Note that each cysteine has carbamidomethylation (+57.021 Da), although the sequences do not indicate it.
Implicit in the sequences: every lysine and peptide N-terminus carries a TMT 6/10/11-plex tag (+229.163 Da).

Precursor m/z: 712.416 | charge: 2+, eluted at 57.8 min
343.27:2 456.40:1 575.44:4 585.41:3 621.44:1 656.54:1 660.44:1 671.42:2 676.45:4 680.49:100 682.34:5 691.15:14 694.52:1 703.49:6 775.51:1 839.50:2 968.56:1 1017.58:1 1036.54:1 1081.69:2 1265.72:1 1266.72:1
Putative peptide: LLEAM(ox)GTSK
Confidence: highly likely
Elemental formula: C56[13C]8H112N12[15N]2O19S
Calculated monoisotopic mass: 1422.8158 Da
Explained intensity: 8%
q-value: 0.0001
Protein match: Protein FAM32A (FAM32A, Q9Y421)
Order not fixed by the main ion series: M5-K9
Annotated peaks: 343.27 -> b1+ +L, 456.40 -> b2+ +L, 585.41 -> b3+ +E, 656.54 -> b4+ +A, 703.49 -> p-H2O++

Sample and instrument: The sample derives from Homo sapiens. Conditions of this sample: run type: fraction series; strain: Jurkat; material: cells; health: T-cell acute lymphoblastic leukemia cell line; time: 4 hours; tmt channels: vehicle (DMSO) x3, ALV1 1 µM, ALV2 1 µM; fraction: 8. Digest: trypsin. Spectra from Orbitrap Fusion Lumos, fragmentation method CID. Fragment m/z values are accurate only to about 0.5.